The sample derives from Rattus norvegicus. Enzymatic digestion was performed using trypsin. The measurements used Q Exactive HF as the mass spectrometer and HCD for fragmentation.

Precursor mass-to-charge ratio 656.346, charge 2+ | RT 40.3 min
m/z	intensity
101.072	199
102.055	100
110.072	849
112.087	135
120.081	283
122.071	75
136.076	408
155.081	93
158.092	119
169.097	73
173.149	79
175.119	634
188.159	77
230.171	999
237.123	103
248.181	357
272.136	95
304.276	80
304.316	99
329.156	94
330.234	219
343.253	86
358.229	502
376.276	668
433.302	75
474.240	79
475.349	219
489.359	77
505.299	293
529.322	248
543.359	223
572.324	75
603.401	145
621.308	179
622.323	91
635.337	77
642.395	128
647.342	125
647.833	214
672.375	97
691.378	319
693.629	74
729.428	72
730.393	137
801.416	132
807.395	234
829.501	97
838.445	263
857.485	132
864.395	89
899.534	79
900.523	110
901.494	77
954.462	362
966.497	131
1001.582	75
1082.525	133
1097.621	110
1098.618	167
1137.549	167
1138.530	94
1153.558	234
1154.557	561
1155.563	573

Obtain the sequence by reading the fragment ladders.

The precursor appears at m/z 656.346 with charge 2+; its neutral mass is 1310.677 Da.

y ions, from the C-terminus, starting at water plus a proton (19.018):
y1 175.119: +156.101 = R
y ion 474.240: +299.121 = a gap that this step does not resolve
y ion 621.308: +147.068 = F
y ion 807.395: +186.087 = W
y ion 954.462: +147.067 = F
Last y -> MH+ (whole peptide): 357.22 = Q with the terminal +229.16

Stepping through the b ions from the N-terminus, beginning from a proton (1.007):
b1 358.229: +357.222 = Q with the terminal +229.16
b2 505.299: +147.070 = F
b3 691.378: +186.079 = W
b4 838.445: +147.067 = F
b5 966.497: +128.052 = Q
b7 1137.549: +171.052 = a gap (could be G + N, in either order)
Last b ion to MH+ minus water: 156.13 = R

Together the steps give (+229.16)-QFWFQ<gap 171.052>R, with each open stretch written as its mass.

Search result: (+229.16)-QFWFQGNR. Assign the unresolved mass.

Gap 171.052 -> GN (171.064)
Total: 1310.672 Da calculated, 1310.677 Da from the precursor.

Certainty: near certain
Peaks accounted for: 101.072 Imm-Q | 112.087 Imm-R-NH3 | 120.081 Imm-F | 158.092 y1-NH3 | 175.119 y1 | 230.171 tag ion | 272.136 y2-NH3 | 329.156 y3-NH3 | 330.234 a1 | 358.229 b1 | 474.240 y4 | 505.299 b2 | 621.308 y5 | 647.342 p-H2O++ | 647.833 p-NH3++ | 691.378 b3 | 807.395 y6 | 838.445 b4 | 954.462 y7 | 966.497 b5 | 1137.549 b7